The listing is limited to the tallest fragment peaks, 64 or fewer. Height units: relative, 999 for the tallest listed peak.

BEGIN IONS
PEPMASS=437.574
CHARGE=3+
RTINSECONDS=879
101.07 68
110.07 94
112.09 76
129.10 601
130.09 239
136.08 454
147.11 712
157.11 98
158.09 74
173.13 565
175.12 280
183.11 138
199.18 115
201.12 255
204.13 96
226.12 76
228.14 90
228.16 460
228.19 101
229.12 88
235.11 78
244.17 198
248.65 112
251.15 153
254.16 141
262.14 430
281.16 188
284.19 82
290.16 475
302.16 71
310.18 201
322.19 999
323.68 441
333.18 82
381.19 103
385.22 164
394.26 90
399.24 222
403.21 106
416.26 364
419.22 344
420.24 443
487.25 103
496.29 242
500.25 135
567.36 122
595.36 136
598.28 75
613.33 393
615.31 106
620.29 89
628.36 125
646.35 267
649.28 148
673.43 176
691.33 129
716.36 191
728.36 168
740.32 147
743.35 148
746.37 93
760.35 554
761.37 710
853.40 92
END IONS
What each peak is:
- immonium Q, 101.07
- immonium R-NH3, 112.09
- y1-H2O, 129.10
- y1-NH3, 130.09
- y1, 147.11
- y2, 244.17
- b4++, 248.65
- b3, 399.24
- y4, 487.25
- b4, 496.29
- a5, 567.36
- b5, 595.36
- y5-NH3, 598.28
- y5, 615.31
- y6, 716.36
Proposed peptides:
#1 LREPVTQDQPK	near certain, 99%
PTMs: none | Calculated monoisotopic mass: 1309.6990 Da | Backbone bonds with an ion: 7 of 10 | Protein: Family with sequence similarity 78 member A (FAM78A, F6S2I9) | Measured neutral mass: 1309.700 Da | Residues the ladder does not order: L1-E3, D8-Q9

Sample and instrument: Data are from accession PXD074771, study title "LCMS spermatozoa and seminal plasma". This one is from Equus caballus. The sample: material: seminal plasma. Cleaved with trypsin. Spectra from Q Exactive HF, fragmentation method HCD.